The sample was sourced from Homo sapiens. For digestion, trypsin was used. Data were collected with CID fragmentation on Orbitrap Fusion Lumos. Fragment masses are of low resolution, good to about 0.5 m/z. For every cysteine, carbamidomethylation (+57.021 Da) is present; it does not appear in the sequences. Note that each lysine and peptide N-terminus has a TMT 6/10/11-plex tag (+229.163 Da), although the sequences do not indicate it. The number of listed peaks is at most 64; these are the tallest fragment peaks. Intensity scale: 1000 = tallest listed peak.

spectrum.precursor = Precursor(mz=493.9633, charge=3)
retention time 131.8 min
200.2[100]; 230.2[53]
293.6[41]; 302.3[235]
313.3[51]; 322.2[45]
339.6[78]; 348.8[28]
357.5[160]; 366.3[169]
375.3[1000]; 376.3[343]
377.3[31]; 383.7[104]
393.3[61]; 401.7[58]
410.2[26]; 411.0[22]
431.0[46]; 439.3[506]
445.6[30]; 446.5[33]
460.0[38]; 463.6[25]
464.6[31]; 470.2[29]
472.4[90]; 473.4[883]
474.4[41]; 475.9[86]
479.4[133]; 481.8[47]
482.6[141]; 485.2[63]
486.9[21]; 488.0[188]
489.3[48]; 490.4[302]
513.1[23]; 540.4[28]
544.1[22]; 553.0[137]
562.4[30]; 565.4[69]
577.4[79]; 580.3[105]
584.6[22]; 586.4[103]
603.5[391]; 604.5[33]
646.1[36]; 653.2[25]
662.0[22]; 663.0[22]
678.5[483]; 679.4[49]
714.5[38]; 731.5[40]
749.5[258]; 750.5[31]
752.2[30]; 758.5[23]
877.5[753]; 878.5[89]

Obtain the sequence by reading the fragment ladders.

Neutral precursor mass: 1478.868 Da, from m/z 493.9633 at charge 3+.

y series read C-terminus first; origin at water plus a proton (19.018):
y1 376.3: +357.3 = K(+229.16)
y2 490.4: +114.1 = N
y3 603.5: +113.1 = L/I
y4 731.5: +128.0 = Q
From the last y ion to the whole peptide (MH+): 748.4 = a stretch that the mass alone does not identify

Reading from the N-terminal end, the b series starts at a proton (1.007):
b? 565.4: +564.4 = a stretch that the mass alone does not identify
b? 678.5: +113.1 = L/I
b? 749.5: +71.0 = A
b? 877.5: +128.0 = Q
From: last b ion; to: whole peptide (MH+ - H2O); difference: 584.4 = a stretch that the mass alone does not identify

The steps fix (564.4 Da)LAQLNK, where a mass stands for residues that they leave open. Mass does not tell L from I, so L stands for either.

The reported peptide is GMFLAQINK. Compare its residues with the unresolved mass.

Gap 564.4 -> [+229.1629]-GMF (564.293)
The whole peptide comes to 1478.869 Da, against 1478.868 measured.

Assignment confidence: almost certain
Peak annotations: {"302.3": "y3++", "366.3": "y4++ or b5-H2O++", "375.3": "b5++", "376.3": "y1+", "377.3": "y1+ isotope", "439.3": "b6++", "472.4": "y2-H2O+", "473.4": "y2-NH3+", "474.4": "y2-NH3+ isotope", "488.0": "p-H2O+++", "490.4": "y2+", "553.0": "b8++", "565.4": "b3+", "586.4": "y3-NH3+", "603.5": "y3+", "604.5": "y3+ isotope", "678.5": "b4+", "679.4": "b4+ isotope", "731.5": "y4+", "749.5": "b5+", "750.5": "b5+ isotope", "877.5": "b6+", "878.5": "b6+ isotope"}